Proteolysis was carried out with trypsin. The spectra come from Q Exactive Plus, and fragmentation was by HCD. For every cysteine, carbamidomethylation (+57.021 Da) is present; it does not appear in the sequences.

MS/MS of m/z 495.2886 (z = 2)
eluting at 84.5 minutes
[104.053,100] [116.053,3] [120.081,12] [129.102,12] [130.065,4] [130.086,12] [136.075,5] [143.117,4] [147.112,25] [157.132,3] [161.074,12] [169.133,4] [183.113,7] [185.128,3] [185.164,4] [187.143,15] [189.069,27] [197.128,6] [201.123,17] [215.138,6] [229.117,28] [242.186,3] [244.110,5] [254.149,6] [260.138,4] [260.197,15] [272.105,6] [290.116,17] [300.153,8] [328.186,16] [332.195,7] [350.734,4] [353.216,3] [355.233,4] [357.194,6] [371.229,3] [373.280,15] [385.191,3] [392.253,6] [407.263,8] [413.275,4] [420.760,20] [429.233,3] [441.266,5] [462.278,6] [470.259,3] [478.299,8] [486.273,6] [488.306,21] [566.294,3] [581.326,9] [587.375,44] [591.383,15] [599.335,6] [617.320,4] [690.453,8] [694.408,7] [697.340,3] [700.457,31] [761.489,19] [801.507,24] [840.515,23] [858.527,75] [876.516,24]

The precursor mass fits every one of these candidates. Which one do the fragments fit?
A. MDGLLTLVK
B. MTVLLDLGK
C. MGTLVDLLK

MGTLVDLLK (C). For the b and y ions, the match counts are 2 for A, 2 for B and 11 for C.

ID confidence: 99%
Peaks accounted for:
147.112: y1
260.197: y2
373.280: y3
488.306: y4
587.375: y5
700.457: y6
350.734: y6 2+
801.507: y7
858.527: y8
189.069: b2
290.116: b3
129.102: y1-H2O
130.086: y1-NH3
242.186: y2-H2O
392.253: y7-H2O 2+
840.515: y8-H2O
420.760: y8-H2O 2+
272.105: b3-H2O
385.191: b4-H2O
161.074: a2
187.143: internal TL-CO
197.128: internal TL-H2O
201.123: internal DL-CO
215.138: internal TL
229.117: internal DL
328.186: internal LVD
371.229: internal GTLV
429.233: internal TLVD
104.053: imm(M)